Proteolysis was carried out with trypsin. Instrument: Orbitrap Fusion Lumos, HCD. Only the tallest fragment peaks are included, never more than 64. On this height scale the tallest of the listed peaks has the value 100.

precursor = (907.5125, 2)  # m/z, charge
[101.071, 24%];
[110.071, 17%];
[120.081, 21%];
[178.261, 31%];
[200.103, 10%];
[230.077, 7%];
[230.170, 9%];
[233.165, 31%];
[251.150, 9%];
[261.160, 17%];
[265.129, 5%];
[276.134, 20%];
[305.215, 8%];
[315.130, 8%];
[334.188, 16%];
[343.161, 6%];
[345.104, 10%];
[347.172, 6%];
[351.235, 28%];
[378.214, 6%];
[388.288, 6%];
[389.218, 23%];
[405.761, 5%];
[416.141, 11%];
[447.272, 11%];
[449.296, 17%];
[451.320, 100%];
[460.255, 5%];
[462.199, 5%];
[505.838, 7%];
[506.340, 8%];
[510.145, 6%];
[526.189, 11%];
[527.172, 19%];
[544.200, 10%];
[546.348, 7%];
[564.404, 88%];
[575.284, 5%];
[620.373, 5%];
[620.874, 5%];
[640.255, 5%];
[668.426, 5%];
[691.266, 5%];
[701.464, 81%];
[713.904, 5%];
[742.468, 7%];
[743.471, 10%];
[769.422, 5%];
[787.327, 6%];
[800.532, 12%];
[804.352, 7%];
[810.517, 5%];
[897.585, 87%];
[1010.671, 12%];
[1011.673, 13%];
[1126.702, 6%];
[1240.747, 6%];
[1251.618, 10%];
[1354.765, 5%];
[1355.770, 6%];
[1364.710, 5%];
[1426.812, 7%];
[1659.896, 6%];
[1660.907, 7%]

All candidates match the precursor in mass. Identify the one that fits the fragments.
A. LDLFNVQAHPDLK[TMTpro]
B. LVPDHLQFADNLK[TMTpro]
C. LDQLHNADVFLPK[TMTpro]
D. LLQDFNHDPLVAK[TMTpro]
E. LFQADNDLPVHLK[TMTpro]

The answer is E, LFQADNDLPVHLK[TMTpro].

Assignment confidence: 0.99
Marked peaks: 101.071 imm(Q); 110.071 imm(H); 120.081 imm(F); 200.103 internal-QA; 230.077 internal-DN; 233.165 a2; 251.150 internal-HL; 261.160 b2; 276.134 internal-FQ; 305.215 whole tag; 315.130 internal-QAD; 334.188 internal-PVH; 343.161 internal-NDL; 345.104 internal-DND; 347.172 internal-FQA; 389.218 b3; 416.141 internal-ADND; 447.272 internal-LPVH; 451.320 y1; 460.255 b4; 462.199 internal-FQAD; 505.838 y6²⁺; 506.340 y6²⁺ 13C; 564.404 y2; 575.284 b5; 620.373 y8²⁺; 620.874 y8²⁺ 13C; 701.464 y3; 787.327 b7-NH3; 800.532 y4; 804.352 b7; 897.585 y5; 1010.671 y6; 1011.673 y6 13C; 1354.765 y9; 1355.770 y9 13C